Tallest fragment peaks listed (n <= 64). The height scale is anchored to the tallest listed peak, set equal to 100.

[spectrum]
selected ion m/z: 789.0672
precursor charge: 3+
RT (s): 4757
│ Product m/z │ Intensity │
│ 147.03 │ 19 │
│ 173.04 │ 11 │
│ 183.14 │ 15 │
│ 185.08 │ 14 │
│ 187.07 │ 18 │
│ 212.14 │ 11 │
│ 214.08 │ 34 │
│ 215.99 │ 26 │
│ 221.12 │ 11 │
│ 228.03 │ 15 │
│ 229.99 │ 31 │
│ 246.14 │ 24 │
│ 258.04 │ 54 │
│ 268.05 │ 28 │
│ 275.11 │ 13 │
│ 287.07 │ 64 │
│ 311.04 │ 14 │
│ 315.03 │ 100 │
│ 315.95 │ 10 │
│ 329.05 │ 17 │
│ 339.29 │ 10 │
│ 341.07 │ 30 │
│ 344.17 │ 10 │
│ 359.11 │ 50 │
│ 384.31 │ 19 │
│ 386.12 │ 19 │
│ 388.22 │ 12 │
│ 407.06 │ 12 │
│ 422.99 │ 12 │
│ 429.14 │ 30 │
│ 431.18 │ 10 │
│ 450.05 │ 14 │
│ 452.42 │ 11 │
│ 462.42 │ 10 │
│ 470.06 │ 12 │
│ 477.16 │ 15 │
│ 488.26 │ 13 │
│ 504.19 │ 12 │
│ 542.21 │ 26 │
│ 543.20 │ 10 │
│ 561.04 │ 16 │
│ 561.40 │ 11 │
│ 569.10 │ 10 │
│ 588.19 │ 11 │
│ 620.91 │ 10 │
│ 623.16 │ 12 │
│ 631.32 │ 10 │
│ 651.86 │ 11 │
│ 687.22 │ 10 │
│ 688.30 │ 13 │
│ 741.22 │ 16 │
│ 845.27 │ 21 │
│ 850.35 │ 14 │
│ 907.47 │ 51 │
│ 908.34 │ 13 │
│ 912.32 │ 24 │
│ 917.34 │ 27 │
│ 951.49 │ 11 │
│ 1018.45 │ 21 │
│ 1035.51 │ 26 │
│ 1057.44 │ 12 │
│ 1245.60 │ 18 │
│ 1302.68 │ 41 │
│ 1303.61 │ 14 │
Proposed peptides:
- [Carbamyl]-GDVNIPC[Carbamidomethyl]TYGPLQGYTQVLVK	0.85
PTMs: carbamylation on the N-terminus and carbamidomethylation on C7; Formula: C105H165N27O33S; Calculated mass: 2364.1784 Da; Neutral mass: 2364.180 Da
Peaks accounted for:
y1 147.03
b2 215.99
y2 246.14
a3 287.07
b3 315.03
y6²⁺ 344.17
y3 359.11
b4 429.14
b5 542.21
b5 M+1 543.20
y11²⁺ 623.16
y12²⁺ 651.86
y7 850.35
y8 907.47
y8 M+1 908.34
y16²⁺ 912.32
y9-NH3 1018.45
y9 1035.51
y11 1245.60
y12 1302.68
y12 M+1 1303.61

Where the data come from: Protein cleavage by trypsin. MS2 fragmentation method: HCD. MS2 resolution: low (0.5 m/z tolerance).